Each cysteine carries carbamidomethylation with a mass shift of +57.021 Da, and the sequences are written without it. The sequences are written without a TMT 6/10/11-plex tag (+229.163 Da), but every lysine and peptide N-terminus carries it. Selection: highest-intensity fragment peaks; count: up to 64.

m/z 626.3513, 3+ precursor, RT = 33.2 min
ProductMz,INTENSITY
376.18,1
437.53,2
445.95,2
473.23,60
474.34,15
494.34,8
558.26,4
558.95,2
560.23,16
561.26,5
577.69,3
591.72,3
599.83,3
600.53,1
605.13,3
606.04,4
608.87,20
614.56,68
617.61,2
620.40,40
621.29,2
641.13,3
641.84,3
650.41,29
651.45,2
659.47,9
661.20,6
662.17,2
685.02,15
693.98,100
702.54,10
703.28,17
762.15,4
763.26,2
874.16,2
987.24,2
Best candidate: EGTTQQLQTTSPK
Probability: 99%
Also possible: none close
Formula: C74[13C]8H139N19[15N]2O28
Monoisotopic mass: 1876.0308 Da
Precursor mass error: +0.7 ppm
Backbone bonds with an ion: 5 of 12
Protein: RNA-binding protein 26 (Rbm26, Q6NZN0)
Organism: Mus musculus
Neutral mass: 1876.032 Da
Order taken from the database: E1-L7, P12-K13
Explained peaks:
473.23  y2
560.23  y3
661.20  y4
762.15  y5
494.34  b7++
558.26  b8++
608.87  b9++
659.47  b10++
703.28  b11++
599.83  b9-H2O++
650.41  b10-H2O++
693.98  b11-H2O++
620.40  parent-H2O+++
474.34  y2 isotope
561.26  y3 isotope
662.17  y4 isotope
763.26  y5 isotope

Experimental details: Sample organism: Mus musculus. For digestion, trypsin was used. Fragmentation technique: CID. Fragment tolerance: 0.5 m/z.